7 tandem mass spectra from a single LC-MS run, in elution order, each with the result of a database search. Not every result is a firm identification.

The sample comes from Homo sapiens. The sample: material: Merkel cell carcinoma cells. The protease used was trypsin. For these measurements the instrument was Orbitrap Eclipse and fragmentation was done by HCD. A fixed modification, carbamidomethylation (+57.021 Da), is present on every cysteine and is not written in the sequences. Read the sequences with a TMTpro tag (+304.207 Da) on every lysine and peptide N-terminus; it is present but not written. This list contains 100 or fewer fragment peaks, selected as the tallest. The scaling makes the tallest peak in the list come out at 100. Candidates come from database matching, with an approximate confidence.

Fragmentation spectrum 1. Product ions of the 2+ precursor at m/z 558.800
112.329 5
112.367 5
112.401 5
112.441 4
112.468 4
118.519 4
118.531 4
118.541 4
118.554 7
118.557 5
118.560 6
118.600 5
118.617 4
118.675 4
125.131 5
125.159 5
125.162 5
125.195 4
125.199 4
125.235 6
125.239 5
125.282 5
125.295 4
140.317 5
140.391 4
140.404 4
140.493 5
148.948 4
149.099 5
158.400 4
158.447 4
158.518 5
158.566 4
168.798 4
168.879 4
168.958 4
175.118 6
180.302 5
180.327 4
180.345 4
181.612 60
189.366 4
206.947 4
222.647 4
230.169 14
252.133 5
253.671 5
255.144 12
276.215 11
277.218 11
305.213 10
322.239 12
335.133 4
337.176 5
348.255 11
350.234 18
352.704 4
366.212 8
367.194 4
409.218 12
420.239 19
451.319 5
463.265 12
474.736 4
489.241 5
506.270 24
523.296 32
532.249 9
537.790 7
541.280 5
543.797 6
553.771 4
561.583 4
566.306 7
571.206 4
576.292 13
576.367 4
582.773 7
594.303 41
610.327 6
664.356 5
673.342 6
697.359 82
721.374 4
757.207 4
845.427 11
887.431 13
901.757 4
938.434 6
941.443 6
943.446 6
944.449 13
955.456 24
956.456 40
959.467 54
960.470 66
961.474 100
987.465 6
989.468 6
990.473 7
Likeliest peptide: DSSPPGPR
Est. probability: 0.70
Could also be: none close
Neutral mass: 1115.585 Da
Fragment ions: {"697.359": "y7", "594.303": "b3", "523.296": "y5", "506.270": "y5-NH3", "420.239": "b1", "576.292": "b3-H2O", "255.144": "y2-NH3", "409.218": "y4-NH3", "845.427": "b6", "305.213": "cleaved tag", "566.306": "a3", "610.327": "y6", "175.118": "y1", "673.342": "b4-H2O", "252.133": "PPG internal"}

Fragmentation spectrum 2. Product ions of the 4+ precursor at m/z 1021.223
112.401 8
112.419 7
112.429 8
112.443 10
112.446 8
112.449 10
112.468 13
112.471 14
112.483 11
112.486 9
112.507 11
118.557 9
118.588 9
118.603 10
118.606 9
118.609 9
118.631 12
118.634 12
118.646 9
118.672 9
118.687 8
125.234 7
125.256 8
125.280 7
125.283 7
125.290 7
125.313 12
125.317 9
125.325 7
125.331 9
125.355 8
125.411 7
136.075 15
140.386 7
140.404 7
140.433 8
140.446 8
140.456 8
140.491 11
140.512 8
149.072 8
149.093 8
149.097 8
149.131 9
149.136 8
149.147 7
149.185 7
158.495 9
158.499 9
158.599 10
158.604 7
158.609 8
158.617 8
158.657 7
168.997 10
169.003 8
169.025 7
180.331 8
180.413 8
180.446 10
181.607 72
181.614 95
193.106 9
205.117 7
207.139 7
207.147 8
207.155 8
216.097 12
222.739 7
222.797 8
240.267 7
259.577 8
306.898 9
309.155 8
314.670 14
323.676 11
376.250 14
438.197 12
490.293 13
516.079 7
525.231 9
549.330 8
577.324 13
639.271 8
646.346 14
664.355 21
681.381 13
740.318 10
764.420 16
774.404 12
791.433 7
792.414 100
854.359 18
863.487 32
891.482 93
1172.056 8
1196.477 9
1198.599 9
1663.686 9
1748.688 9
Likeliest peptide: ANSSQVPPNESNTNSEGSYTNASTNSTSVTSSTATVVS
Est. probability: 0.60
Could also be: none close
Neutral mass: 4080.863 Da
Fragment ions: {"792.414": "b5", "891.482": "b6", "863.487": "a6", "664.355": "b4", "764.420": "a5", "136.075": "immonium Y", "376.250": "b1", "646.346": "b4-H2O", "577.324": "b3", "490.293": "b2", "438.197": "PPNE internal", "774.404": "b5-H2O", "525.231": "PPNES internal", "639.271": "PPNESN internal", "309.155": "PPN internal", "549.330": "a3", "205.117": "y2"}

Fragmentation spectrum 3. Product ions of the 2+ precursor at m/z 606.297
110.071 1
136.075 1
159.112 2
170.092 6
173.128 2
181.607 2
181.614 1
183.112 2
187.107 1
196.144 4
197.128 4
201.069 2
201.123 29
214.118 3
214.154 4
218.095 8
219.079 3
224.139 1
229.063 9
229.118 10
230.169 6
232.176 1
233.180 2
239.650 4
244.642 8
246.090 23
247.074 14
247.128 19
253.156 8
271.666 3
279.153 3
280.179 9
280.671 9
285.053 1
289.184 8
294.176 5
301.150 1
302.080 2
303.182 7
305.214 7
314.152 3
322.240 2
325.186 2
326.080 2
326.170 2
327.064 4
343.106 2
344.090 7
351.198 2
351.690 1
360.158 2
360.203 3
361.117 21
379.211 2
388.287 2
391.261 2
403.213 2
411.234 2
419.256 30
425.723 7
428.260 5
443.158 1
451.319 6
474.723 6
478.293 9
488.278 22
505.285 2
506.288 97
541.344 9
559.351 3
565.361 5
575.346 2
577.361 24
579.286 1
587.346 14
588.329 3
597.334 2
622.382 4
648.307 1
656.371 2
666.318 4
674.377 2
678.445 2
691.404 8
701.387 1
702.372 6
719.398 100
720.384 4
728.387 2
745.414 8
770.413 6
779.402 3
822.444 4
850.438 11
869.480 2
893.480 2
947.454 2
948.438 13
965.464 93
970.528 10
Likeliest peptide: NSVNMDLD
Est. probability: 0.55
Could also be: none close
Neutral mass: 1210.579 Da
Fragment ions: {"719.398": "b4", "506.288": "b2", "965.464": "b6", "419.256": "b1", "577.361": "a3", "246.090": "NM internal", "488.278": "b2-H2O", "361.117": "NMD internal", "247.128": "y2", "587.346": "b3-H2O", "247.074": "MD internal", "948.438": "b6-NH3", "850.438": "b5", "229.118": "y2-H2O", "478.293": "a2", "691.404": "a4", "218.095": "NM-CO internal", "305.214": "cleaved tag", "702.372": "b4-NH3", "822.444": "a5", "219.079": "MD-CO internal", "588.329": "b3-NH3", "214.118": "VN internal", "391.261": "a1", "360.158": "MDL internal", "947.454": "b6-H2O", "159.112": "SV-CO internal", "301.150": "SVN internal", "187.107": "SV internal", "701.387": "b4-H2O"}

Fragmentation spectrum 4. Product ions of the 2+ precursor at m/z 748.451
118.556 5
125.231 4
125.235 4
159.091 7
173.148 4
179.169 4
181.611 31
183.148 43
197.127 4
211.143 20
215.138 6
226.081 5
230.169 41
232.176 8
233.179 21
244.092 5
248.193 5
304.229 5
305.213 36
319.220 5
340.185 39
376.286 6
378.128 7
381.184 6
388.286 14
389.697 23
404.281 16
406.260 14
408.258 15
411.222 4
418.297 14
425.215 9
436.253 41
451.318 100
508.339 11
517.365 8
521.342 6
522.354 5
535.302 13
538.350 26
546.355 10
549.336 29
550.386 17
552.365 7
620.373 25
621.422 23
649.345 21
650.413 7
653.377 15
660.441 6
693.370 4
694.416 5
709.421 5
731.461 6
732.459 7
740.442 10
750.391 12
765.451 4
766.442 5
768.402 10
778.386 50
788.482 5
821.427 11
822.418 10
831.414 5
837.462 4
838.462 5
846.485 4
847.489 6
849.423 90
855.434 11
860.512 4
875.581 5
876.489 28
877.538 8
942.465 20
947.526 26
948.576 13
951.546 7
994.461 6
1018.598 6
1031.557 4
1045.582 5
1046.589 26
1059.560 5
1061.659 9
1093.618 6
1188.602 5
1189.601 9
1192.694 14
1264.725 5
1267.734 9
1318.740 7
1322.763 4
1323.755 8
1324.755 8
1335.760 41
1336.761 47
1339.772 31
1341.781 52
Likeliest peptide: LQLEQEK
Est. probability: 0.35
Could also be: none close
Neutral mass: 1494.887 Da
Fragment ions: {"451.318": "y1", "305.213": "cleaved tag", "418.297": "b1", "546.355": "b2", "788.482": "b4", "1045.582": "b6", "837.462": "y4"}

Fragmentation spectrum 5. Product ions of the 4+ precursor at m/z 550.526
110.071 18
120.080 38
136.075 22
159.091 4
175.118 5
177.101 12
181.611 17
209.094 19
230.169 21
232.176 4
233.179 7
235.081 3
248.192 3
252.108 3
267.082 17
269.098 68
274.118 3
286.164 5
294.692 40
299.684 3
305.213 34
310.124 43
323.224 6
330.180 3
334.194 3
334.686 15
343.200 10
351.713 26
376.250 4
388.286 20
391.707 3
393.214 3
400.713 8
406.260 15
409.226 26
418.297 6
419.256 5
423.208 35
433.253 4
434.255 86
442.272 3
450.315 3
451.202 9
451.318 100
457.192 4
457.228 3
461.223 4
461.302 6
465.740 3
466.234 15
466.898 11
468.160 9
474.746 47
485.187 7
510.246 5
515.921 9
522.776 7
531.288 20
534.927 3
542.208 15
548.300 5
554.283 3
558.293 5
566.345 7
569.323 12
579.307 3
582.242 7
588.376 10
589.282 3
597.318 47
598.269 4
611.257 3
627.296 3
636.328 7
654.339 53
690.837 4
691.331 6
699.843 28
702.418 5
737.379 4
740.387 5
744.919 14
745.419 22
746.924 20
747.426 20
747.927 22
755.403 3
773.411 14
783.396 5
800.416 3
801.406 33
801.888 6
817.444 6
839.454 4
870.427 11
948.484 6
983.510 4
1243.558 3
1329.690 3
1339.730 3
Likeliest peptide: no peptide assigned
Neutral mass: 2198.075 Da

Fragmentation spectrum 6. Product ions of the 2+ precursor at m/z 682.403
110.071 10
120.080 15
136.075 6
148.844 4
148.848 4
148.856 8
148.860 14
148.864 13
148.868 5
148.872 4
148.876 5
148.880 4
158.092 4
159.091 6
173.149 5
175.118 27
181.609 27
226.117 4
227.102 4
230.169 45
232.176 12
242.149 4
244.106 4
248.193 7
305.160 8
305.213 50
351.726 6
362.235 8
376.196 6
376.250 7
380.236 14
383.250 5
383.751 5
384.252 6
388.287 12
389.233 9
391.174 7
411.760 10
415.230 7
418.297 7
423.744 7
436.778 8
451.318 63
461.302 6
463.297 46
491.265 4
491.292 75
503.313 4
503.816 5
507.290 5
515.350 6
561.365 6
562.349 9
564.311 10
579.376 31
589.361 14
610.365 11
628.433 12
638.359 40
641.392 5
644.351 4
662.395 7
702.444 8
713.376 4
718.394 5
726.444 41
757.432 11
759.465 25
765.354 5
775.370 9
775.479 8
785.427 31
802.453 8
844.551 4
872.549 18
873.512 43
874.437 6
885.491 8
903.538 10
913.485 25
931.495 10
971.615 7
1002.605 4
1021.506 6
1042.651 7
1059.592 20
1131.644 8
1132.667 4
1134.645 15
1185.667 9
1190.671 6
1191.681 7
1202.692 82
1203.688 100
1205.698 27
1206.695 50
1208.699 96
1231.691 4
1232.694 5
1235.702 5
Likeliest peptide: no confident match
Neutral mass: 1362.791 Da

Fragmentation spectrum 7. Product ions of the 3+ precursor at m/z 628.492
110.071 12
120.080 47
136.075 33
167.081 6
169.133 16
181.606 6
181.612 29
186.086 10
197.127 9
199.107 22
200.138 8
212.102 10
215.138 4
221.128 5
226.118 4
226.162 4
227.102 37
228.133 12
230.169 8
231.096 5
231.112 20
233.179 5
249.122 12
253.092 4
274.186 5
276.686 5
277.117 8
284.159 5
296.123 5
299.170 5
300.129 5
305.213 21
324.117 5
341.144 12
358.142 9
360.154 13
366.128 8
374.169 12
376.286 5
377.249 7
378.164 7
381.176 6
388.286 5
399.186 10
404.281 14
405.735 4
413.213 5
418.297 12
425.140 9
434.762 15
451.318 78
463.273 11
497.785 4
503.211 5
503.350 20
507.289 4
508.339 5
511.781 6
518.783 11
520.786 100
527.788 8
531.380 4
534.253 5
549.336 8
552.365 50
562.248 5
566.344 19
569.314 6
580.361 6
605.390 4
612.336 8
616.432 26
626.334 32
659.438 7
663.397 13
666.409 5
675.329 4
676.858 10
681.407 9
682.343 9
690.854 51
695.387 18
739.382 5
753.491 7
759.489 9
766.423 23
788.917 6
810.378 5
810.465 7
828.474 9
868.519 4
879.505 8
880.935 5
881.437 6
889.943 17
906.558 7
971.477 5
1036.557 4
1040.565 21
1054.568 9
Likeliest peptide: no peptide assigned
Neutral mass: 1882.454 Da